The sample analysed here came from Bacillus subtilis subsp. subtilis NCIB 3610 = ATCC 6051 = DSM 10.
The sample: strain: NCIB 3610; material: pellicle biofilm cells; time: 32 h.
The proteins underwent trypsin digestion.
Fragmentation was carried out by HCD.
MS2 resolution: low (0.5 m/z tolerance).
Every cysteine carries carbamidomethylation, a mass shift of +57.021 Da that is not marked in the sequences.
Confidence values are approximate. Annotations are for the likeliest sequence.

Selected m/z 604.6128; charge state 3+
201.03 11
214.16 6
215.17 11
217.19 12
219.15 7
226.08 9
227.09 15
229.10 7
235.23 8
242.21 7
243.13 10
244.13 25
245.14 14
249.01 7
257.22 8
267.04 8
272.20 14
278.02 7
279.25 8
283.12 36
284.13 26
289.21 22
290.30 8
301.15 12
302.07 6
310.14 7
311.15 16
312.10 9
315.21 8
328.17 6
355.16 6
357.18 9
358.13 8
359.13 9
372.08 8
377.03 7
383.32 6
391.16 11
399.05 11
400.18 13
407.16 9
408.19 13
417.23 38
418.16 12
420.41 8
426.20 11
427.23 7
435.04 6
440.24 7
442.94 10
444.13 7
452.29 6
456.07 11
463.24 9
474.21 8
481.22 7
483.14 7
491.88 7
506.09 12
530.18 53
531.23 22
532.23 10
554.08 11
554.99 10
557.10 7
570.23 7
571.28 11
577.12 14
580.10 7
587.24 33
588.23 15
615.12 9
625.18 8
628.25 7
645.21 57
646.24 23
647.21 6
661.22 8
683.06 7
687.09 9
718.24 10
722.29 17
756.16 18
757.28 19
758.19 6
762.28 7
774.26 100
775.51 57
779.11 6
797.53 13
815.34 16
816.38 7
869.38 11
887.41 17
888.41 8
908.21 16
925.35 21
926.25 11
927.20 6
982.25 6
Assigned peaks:
- y2, 289.21
- y3, 417.23
- y4, 530.18
- y5, 645.21
- y6, 774.26
- y7, 887.41
- b2, 311.15
- b3, 426.20
- b4, 554.08
- b5, 625.18
- b8, 925.35
- b8++, 463.24
- y3-NH3, 400.18
- y6-NH3, 757.28
- b3-H2O, 408.19
- a2, 283.12
- y3 M+1, 418.16
- y4 M+1, 531.23
- y5 M+1, 646.24
- y6-NH3 M+1, 758.19
- y7 M+1, 888.41
- b8 M+1, 926.25
Sequences that fit:
#1 FYDQAGNEIEDLQNR [firm]
Molecular formula: C77H114N22O29
Error: +2.4 ppm
Intensity explained: 39%
Bond coverage: 10 of 14
From protein: Probable metallophosphoesterase YsnB (ysnB, P94559)
Protein positions: 152-166
Neutral mass: 1810.817 Da
Residues whose order the peaks leave open: F1-Y2, G6-E8, N14-R15